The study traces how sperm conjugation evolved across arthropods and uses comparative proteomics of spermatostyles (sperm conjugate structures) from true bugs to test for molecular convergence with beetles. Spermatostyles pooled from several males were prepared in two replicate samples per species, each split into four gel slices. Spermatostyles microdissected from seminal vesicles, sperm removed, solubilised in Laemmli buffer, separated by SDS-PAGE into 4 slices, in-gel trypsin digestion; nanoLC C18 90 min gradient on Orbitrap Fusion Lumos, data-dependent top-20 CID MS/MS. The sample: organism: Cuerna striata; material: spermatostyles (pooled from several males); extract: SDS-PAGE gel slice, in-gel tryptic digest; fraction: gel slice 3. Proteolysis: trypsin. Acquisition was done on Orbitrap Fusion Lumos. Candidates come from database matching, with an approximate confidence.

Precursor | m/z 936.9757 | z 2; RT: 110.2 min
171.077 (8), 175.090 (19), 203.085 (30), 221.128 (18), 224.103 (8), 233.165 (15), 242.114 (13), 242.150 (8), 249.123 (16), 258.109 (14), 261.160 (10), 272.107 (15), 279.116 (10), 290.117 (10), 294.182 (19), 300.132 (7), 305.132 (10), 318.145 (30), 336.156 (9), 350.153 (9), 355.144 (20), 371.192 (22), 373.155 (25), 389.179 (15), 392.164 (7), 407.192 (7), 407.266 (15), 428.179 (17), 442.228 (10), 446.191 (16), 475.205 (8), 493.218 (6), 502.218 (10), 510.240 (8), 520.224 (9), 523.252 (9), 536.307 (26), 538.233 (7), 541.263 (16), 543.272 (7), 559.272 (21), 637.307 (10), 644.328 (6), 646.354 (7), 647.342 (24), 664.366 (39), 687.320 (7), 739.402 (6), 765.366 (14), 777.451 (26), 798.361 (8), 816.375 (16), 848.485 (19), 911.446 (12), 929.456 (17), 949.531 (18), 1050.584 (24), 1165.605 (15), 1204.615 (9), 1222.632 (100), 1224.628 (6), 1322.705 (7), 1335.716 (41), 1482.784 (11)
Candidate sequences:
1. MASTFIGN(deam)TTAIQELFK | 0.99
PTMs: deamidation on N8; Molecular formula: C84H133N19O27S; Theoretical neutral mass: 1871.9339 Da; Explained intensity: 67%; Bond coverage: 14 of 16; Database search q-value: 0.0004; Protein: Tubulin beta chain (g.28965, A0A1B6FQ04); Position in protein: 363-379; Precursor neutral mass: 1871.937 Da
Interpreted peaks: 175.090 a2, 203.085 b2, 221.128 int(TF-CO), 233.165 int(FI-CO), 242.150 int(IQ), 249.123 int(TF), 258.109 int(QE), 261.160 int(FI), 272.107 b3-H2O, 290.117 b3, 294.182 y2, 318.145 int(STF-H2O), 336.156 int(STF), 371.192 int(IQE), 373.155 b4-H2O, 407.192 int(ASTF), 407.266 y3, 442.228 int(AIQE), 510.240 a5, 520.224 b5-H2O, 536.307 y4, 538.233 b5, 646.354 y5-H2O, 647.342 y5-NH3, 664.366 y5, 777.451 y6, 848.485 y7, 949.531 y8, 1050.584 y9, 1165.605 y10, 1204.615 y11-H2O, 1222.632 y11, 1335.716 y12, 1482.784 y13